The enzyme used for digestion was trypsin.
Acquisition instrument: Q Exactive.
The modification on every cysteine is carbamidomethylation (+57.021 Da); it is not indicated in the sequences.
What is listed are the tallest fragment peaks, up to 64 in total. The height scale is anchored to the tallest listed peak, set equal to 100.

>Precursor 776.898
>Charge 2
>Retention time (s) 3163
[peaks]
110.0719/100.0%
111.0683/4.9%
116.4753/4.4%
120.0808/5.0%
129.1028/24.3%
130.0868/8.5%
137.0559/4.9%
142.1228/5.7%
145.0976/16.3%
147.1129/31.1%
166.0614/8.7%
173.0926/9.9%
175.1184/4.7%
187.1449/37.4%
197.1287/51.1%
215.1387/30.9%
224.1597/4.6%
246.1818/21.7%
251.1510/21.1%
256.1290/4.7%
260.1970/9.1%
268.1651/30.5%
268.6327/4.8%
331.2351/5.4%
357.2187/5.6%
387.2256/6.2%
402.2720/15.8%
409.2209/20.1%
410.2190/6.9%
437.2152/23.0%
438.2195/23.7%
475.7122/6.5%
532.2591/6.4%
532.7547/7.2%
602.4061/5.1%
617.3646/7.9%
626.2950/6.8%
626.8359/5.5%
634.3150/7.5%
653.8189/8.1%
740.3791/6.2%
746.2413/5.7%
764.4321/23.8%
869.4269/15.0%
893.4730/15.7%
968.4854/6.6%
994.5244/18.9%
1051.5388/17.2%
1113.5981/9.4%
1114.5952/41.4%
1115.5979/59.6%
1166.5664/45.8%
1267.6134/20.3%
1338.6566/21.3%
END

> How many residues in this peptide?
Number of residues: 15.

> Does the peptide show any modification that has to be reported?
None to report.

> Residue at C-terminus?
That is lysine (K).

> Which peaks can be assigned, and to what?
y1 (147.1129) | y2 (260.1970) | y3 (331.2351) | y4 (402.2720) | y6 (617.3646) | y7 (764.4321) | y8 (893.4730) | y9 (994.5244) | y10 (1051.5388) | y11 (1166.5664) | y12 (1267.6134) | y12(2+) (634.3150) | y13 (1338.6566) | b2 (215.1387) | b4 (387.2256) | y1-H2O (129.1028) | y1-NH3 (130.0868) | b2-H2O (197.1287) | b3-H2O (268.1651) | a2 (187.1449) | int(TA-CO) (145.0976) | int(TA) (173.0926) | immonium F (120.0808)

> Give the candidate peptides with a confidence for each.
LTATDGTEFSQAALK (firm, 99%)